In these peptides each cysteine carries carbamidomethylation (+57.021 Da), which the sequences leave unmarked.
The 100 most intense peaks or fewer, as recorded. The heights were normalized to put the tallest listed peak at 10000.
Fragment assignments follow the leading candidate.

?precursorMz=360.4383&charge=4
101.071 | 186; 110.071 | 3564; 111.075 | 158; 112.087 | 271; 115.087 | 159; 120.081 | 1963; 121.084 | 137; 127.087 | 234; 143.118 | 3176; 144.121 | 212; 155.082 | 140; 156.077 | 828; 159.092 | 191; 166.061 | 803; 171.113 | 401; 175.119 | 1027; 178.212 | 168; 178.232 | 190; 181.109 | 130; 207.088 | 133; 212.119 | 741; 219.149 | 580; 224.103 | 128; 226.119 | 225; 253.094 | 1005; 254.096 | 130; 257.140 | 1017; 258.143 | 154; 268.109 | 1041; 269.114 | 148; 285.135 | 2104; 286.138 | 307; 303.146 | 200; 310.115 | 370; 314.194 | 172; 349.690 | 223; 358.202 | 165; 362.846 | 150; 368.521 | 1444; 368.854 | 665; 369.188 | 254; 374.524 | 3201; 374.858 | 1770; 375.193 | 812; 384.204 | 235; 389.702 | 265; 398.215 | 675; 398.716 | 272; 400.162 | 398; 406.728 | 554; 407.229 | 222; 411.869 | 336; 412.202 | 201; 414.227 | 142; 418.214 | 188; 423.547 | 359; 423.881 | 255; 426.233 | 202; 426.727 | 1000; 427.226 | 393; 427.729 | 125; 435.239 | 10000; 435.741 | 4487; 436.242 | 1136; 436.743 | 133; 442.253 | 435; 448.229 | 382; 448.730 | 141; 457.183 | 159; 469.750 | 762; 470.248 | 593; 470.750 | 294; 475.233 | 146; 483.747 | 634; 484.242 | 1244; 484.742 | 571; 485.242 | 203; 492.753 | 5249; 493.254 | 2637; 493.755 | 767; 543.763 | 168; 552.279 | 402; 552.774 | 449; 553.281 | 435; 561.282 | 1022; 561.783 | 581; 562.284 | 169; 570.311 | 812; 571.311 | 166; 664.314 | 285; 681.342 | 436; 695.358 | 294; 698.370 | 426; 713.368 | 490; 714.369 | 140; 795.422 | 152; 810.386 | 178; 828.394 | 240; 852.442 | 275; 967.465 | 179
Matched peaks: 175.119 = y1; 358.202 = y5^2+; 406.728 = y6^2+; 435.239 = y7^2+; 492.753 = y8^2+; 561.282 = y9^2+; 374.524 = y9^3+; 423.547 = y10^3+; 171.113 = b2; 314.194 = y2-17; 442.253 = y3-17; 570.311 = y4-17; 698.370 = y5-17; 349.690 = y5-17^2+; 795.422 = y6-17; 398.215 = y6-17^2+; 852.442 = y7-17; 426.727 = y7-17^2+; 967.465 = y8-17; 483.747 = y8-18^2+; 484.242 = y8-17^2+; 552.279 = y9-18^2+; 552.774 = y9-17^2+; 143.118 = a2; 127.087 = int GP-28; 155.082 = int GP; 226.119 = int PQ; 253.094 = int HD; 257.140 = int FH-28; 285.135 = int FH; 310.115 = int HDG; 384.204 = int VFH; 400.162 = int FHD; 457.183 = int FHDG; 101.071 = imm. Q; 110.071 = imm. H; 112.087 = imm. R-17; 120.081 = imm. F; 111.075 = imm. H iso1; 121.084 = imm. F iso1; 144.121 = a2 iso1; 254.096 = int HD iso1; 258.143 = int FH-28 iso1; 286.138 = int FH iso1; 374.858 = y9^3+ iso1; 375.193 = y9^3+ iso2; 398.716 = y6-17^2+ iso1; 407.229 = y6^2+ iso1; 423.881 = y10^3+ iso1; 427.226 = y7-17^2+ iso1; 427.729 = y7-17^2+ iso2; 435.741 = y7^2+ iso1; 436.242 = y7^2+ iso2; 436.743 = y7^2+ iso3; 484.742 = y8-17^2+ iso1; 485.242 = y8-17^2+ iso2; 493.254 = y8^2+ iso1; 493.755 = y8^2+ iso2; 553.281 = y9-17^2+ iso1; 561.783 = y9^2+ iso1; 562.284 = y9^2+ iso2; 571.311 = y4-17 iso1
Peptide: AVFHDGPQQQRR (99%)
Modified residues: none
Cleavages seen: 7 of 11
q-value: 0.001
From protein: Cupin type-1 domain-containing protein (LOC123452650, A0A8I7BA12)
Position in protein: 486-497
Taxon: Hordeum vulgare
Neutral mass: 1437.724 Da
Order not fixed by the main ion series: A1-V2, Q8-R11

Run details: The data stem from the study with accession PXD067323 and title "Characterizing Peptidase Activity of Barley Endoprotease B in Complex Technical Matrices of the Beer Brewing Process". Species listed for the study: Hordeum vulgare subsp. vulgare and Komagataella phaffii. No protease was used to prepare these peptides. Mass spectrometer Orbitrap Fusion Lumos, fragmentation HCD.